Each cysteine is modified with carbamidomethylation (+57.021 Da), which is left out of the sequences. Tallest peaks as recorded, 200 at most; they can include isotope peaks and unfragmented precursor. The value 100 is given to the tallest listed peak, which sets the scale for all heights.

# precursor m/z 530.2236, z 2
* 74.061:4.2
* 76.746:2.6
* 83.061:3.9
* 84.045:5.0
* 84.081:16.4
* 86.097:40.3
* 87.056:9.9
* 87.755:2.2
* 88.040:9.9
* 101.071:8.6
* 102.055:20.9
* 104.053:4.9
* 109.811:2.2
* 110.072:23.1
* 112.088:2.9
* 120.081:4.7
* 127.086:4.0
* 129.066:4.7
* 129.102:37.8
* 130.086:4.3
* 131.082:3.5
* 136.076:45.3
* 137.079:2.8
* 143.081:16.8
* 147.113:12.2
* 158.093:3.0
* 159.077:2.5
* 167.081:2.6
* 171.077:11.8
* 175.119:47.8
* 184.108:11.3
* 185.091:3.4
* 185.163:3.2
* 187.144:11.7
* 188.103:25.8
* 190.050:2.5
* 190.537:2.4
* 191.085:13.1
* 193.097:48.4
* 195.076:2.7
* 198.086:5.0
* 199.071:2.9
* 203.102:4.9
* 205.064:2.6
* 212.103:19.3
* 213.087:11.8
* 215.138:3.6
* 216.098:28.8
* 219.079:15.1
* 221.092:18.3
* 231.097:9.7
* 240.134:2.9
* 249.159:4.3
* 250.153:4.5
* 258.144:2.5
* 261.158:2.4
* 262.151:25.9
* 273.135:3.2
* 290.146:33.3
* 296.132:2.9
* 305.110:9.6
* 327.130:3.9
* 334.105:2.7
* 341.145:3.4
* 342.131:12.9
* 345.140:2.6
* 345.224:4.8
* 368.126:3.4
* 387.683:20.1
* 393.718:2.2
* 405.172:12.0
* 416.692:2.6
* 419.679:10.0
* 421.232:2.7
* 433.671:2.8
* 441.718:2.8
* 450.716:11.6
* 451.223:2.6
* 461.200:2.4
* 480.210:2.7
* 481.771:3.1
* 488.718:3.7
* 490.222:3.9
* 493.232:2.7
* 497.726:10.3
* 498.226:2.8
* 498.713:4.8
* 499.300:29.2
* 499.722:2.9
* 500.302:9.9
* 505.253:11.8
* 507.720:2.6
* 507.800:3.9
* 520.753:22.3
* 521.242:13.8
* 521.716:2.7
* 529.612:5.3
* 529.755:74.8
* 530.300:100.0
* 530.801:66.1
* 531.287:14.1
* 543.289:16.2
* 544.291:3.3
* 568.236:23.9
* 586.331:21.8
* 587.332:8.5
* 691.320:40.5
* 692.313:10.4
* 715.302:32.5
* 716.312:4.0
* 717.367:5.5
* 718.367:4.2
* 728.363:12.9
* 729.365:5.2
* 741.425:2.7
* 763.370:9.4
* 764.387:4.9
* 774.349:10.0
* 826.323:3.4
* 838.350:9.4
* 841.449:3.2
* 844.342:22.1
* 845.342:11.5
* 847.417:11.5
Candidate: NTEFYDDR
Certainty: 99%
PTMs: none; Calculated monoisotopic mass: 1058.4305 Da; Error: +2.0 ppm; Backbone bonds with an ion: 6 of 7; Precursor neutral mass: 1058.433 Da
What each peak is:
175.12	y1
136.08	imm(Y)
290.15	y2
715.30	y5
216.10	b2
188.10	a2
568.24	y4
844.34	y6
102.06	imm(E)
405.17	y3
845.34	y6 isotope
87.06	a1
88.04	imm(D)
84.05	imm(E-H2O)
198.09	b2-H2O
120.08	imm(F)
74.06	imm(T)
327.13	b3-H2O
158.09	y1-NH3
199.07	b2-NH3
112.09	imm(R-NH3)
137.08	imm(Y) isotope
521.72	parent-NH3++
345.14	b3

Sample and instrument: The specimen is from Psylliodes chrysocephalus. Proteins were subjected to digestion with trypsin. Acquisition details: instrument Q Exactive, fragmentation HCD.